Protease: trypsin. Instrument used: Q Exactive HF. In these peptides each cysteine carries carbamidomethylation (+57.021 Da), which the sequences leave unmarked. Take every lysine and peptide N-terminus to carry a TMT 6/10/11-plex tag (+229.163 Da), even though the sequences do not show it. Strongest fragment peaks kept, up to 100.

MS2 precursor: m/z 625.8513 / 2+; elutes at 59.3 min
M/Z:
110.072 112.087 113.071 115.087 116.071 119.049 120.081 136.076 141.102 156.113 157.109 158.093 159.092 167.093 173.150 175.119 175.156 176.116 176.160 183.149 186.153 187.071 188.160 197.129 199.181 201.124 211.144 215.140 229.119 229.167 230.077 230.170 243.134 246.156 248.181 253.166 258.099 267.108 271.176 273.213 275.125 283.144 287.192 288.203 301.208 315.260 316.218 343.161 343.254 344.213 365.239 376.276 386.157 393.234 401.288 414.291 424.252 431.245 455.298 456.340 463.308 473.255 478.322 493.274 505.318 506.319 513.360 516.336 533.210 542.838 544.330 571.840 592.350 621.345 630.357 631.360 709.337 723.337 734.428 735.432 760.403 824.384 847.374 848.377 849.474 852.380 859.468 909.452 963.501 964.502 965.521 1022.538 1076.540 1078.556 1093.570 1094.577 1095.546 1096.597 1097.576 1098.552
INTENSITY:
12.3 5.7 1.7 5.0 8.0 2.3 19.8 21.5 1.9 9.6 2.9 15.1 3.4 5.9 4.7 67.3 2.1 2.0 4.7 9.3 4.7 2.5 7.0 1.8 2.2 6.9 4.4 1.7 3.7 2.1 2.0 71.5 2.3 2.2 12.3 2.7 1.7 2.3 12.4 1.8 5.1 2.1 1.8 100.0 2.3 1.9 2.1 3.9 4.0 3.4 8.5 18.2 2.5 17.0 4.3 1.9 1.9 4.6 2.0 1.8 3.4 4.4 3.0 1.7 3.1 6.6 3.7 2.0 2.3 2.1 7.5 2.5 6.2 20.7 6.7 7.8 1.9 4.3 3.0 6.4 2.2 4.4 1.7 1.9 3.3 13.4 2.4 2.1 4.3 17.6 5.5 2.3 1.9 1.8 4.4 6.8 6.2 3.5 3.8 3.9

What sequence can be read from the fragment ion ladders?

The neutral mass of the precursor (m/z 625.8513, 2+) is 1249.688 Da.

Here is the y series, read from the C-terminus and starting from water plus a proton (19.018):
y1 175.119: +156.101 = R
y2 288.203: +113.084 = L/I
y 630.357: +342.154 = a stretch that the mass alone does not identify
Remainder from the last y ion to MH+: 620.34 = a stretch that the mass alone does not identify

For the b series, read from the N-terminus and start from a proton (1.007):
b1 393.234: +392.227 = Y with the terminal +229.16
b2 506.319: +113.085 = L/I
b3 621.345: +115.026 = D
b4 734.428: +113.083 = L/I
b6 963.501: +229.073 = possibly D + N (order not shown)
From the final b ion to the whole peptide (MH+ minus water): 269.18 = possibly L/I + R (order not shown)

Reading, N- to C-terminus: YLDL<gap 229.073>LR (unresolved stretches are given as masses). Leu and Ile weigh the same, so both are written L.

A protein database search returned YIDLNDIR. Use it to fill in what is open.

ND accounts for the 229.073 gap (calc. 229.070).
Calculated mass 1249.687 Da; observed 1249.688 Da.

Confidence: high, 99%
Peak annotations:
mz,ion
288.203,y2
230.170,cleaved tag
175.119,y1
136.076,imm(Y)
621.345,b3
393.234,b1
158.093,y1-NH3
271.176,y2-NH3
365.239,a1
630.357,y5
506.319,b2
112.087,imm(R-NH3)
963.501,b6
343.161,int. DLN
734.428,b4
478.322,a2
157.109,y1-H2O